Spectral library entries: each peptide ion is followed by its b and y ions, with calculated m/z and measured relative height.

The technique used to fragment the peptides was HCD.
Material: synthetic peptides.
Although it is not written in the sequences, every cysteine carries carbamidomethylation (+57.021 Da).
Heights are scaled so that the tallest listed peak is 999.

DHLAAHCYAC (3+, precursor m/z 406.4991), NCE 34
179.048 999 y1
250.086 42 y2
253.093 630 b2
323.159 270 b6(2+)
366.177 201 b3
403.174 777 b7(2+)
437.214 117 b4
484.706 90 b8(2+)
508.251 225 b5
520.224 30 b9(2+)
645.310 163 b6
805.341 38 b7

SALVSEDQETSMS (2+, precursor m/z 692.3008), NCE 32
159.076 245 b2
237.090 285 y2
272.160 999 b3
324.122 49 y3
371.229 270 b4
458.261 43 b5
587.304 54 b6
702.330 57 b7
830.389 74 b8
959.432 137 b9
1060.479 30 b10
1147.511 33 b11

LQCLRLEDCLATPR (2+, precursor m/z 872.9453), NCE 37
175.119 310 y1
242.150 384 b2
272.172 453 y2
373.219 85 y3
402.181 274 b3
444.257 74 y4
514.763 59 b8(2+)
515.265 54 b4
557.341 61 y5
594.779 139 b9(2+)
671.366 180 b5
672.359 101 y11(2+)
717.371 944 y6
752.374 74 y12(2+)
784.450 48 b6
832.398 258 y7
913.492 167 b7
961.441 257 y8
1028.519 999 b8
1074.525 434 y9
1188.550 231 b9
1301.634 83 b10
1372.671 129 b11
1473.719 202 b12

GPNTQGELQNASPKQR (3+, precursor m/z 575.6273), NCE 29
155.081 181 b2
175.119 69 y1
264.666 70 y4(2+)
269.124 99 b3
303.178 51 y2
308.182 49 y5(2+)
343.701 30 y6(2+)
370.172 131 b4
400.722 68 y7(2+)
431.272 22 y3
464.752 77 y8(2+)
498.231 79 b5
521.294 155 y9(2+)
528.325 354 y4
585.815 73 y10(2+)
614.326 999 y11(2+)
615.357 320 y5
678.355 430 y12(2+)
684.295 56 b7
686.394 161 y6
711.852 15 b14(2+)
728.879 560 y13(2+)
785.900 382 y14(2+)
797.379 31 b8
800.437 268 y7
925.437 25 b9
928.496 101 y8
1041.580 57 y9
1227.644 41 y11

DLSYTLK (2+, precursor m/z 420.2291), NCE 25
147.113 58 y1
229.118 166 b2
260.197 65 y2
262.658 3 y4(2+)
306.174 2 y5(2+)
316.150 18 b3
361.245 81 y3
362.716 19 y6(2+)
524.308 109 y4
580.261 2 b5
611.340 999 y5
724.424 10 y6

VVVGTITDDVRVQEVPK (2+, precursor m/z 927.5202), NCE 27
147.113 50 y1
199.144 200 b2
244.166 999 y2
298.213 48 b3
343.234 135 y3
355.234 39 b4
456.282 59 b5
472.277 43 y4
569.366 36 b6
600.335 30 y5
699.404 36 y6
699.883 39 y12(2+)
750.407 62 y13(2+)
756.407 273 b14(2+)
778.918 167 y14(2+)
785.440 57 b8
805.941 83 b15(2+)
828.452 618 y15(2+)
877.986 60 y16(2+)
900.467 69 b9
954.573 156 y8
1069.600 89 y9
1155.637 50 b11
1184.627 57 y10
1285.675 281 y11
1382.764 26 b13
1398.759 71 y12
1499.806 55 y13
1511.806 114 b14
1556.828 86 y14
1610.875 441 b15
1655.896 46 y15

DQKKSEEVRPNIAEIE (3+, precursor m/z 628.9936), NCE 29
148.060 311 y1
244.093 31 b2
261.145 170 y2
372.188 17 b3
390.187 6 y3
500.283 22 b4
550.788 10 b9(2+)
587.315 10 b5
656.336 54 b11(2+)
712.878 133 b12(2+)
716.357 7 b6
748.397 226 b13(2+)
812.918 999 b14(2+)
845.400 10 b7
869.460 174 b15(2+)
1100.569 6 b9

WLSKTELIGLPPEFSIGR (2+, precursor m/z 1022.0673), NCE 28
175.119 32 y1
515.298 38 b4
616.345 35 b5
745.388 75 b6
805.420 32 y7
828.970 38 y15(2+)
858.472 125 b7
872.486 86 y16(2+)
902.473 999 y8
971.556 217 b8
1015.557 146 y9
1028.578 126 b9
1072.579 492 y10
1141.662 434 b10
1185.663 182 y11
1298.747 100 y12
1427.789 71 y13
1528.837 43 y14

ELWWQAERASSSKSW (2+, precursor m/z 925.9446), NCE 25
205.097 46 y1
243.134 99 b2
292.129 137 y2
420.224 133 y3
429.213 282 b3
594.288 104 y5
615.293 62 b4
681.320 58 y6
711.842 351 y12(2+)
752.357 80 y7
780.384 212 b13(2+)
804.881 609 y13(2+)
823.900 999 b14(2+)
861.423 100 y14(2+)
1037.501 105 y9
1099.532 122 b8
1108.538 269 y10
1170.569 125 b9
1236.597 294 y11
1257.601 155 b10
1344.633 147 b11
1422.676 172 y12
1431.665 176 b12
1559.760 88 b13

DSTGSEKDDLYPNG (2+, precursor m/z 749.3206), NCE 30
190.082 112 y2
203.066 7 b2
287.135 999 y3
361.135 8 b4
448.167 7 b5
450.198 64 y4
577.210 15 b6
705.305 30 b7
820.332 28 b8
935.359 63 b9
1048.443 100 b10
1050.474 6 y9
1211.506 183 b11